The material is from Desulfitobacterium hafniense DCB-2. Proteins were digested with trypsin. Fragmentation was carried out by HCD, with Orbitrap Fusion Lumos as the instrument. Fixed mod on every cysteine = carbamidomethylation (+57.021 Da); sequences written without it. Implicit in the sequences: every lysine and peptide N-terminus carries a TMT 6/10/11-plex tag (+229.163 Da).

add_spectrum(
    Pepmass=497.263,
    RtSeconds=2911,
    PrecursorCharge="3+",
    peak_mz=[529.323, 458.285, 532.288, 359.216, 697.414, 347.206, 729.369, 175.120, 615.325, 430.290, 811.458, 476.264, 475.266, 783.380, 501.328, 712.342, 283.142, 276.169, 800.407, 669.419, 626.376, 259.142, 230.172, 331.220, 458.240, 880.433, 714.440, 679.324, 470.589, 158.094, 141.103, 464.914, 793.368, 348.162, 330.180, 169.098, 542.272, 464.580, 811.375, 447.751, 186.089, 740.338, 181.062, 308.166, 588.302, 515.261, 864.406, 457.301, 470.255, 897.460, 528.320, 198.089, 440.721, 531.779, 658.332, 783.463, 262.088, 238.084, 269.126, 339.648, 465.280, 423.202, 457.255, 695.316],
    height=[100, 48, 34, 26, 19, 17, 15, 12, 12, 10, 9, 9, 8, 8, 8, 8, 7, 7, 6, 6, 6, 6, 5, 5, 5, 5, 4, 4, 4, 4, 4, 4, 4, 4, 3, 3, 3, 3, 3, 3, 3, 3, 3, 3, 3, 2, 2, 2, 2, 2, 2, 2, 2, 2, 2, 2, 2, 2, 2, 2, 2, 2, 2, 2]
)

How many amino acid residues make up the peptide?
12 residues in total.

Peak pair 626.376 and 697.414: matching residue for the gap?
Taking the difference yields 71.038, in agreement with alanine (A), residue mass 71.037.

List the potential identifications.
EVAPANM(+15.99)GQATR (almost certain, 99%)

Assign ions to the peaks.
b3 = 529.32; b2 = 458.29; y5 = 532.29; b1 = 359.22; b5 = 697.41; y3 = 347.21; y7-CH4SO = 729.37; y1 = 175.12; y6-CH4SO = 615.33; a2 = 430.29; b6 = 811.46; y4 = 475.27; a3 = 501.33; int. PAN = 283.14; y2 = 276.17; y8-CH4SO = 800.41; a5 = 669.42; b4 = 626.38; y2-NH3 = 259.14; whole tag = 230.17; a1 = 331.22; y4-NH3 = 458.24; y6 = 679.32; y1-NH3 = 158.09; int. AP-CO = 141.10; y7 = 793.37; y3-NH3 = 330.18; int. AP = 169.10; int. AN = 186.09; y5-NH3 = 515.26; y8 = 864.41; y9-CH4SO = 897.46; a6 = 783.46; int. NM(+15.99) = 262.09; y4-H2O = 457.26